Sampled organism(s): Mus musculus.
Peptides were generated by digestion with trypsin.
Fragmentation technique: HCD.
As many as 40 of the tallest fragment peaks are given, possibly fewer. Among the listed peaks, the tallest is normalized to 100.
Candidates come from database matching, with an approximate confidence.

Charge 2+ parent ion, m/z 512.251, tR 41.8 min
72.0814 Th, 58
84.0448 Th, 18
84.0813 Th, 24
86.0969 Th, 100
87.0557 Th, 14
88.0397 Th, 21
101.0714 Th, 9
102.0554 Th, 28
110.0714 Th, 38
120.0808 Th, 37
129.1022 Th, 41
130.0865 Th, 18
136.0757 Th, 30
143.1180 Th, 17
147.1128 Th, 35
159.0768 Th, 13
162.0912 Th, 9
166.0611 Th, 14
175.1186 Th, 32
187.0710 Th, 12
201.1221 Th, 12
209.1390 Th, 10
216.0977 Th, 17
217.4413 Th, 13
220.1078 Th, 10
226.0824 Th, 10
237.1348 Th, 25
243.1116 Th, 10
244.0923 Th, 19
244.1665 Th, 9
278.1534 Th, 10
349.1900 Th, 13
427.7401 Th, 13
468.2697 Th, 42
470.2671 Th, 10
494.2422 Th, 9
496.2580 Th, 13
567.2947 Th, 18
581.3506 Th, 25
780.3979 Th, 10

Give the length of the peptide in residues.
Residues: 9.

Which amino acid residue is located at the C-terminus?
That is lysine (K).

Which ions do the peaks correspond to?
y1 +K = 147.1128; y2 +M = 278.1534; y3 +A = 349.1900; y4 +F = 496.2580; y5 +A = 567.2947; b2 +NE = 244.0923; y1-H2O = 129.1022; y1-NH3 = 130.0865; b2-H2O = 226.0824; a1 = 87.0557; a2 = 216.0977; imm V = 72.0814; imm E-H2O = 84.0448; imm K-NH3 = 84.0813; imm E = 102.0554; imm F = 120.0808

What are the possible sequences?
NENVAFAMK, 0.99

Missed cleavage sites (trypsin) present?
Missed sites: 0.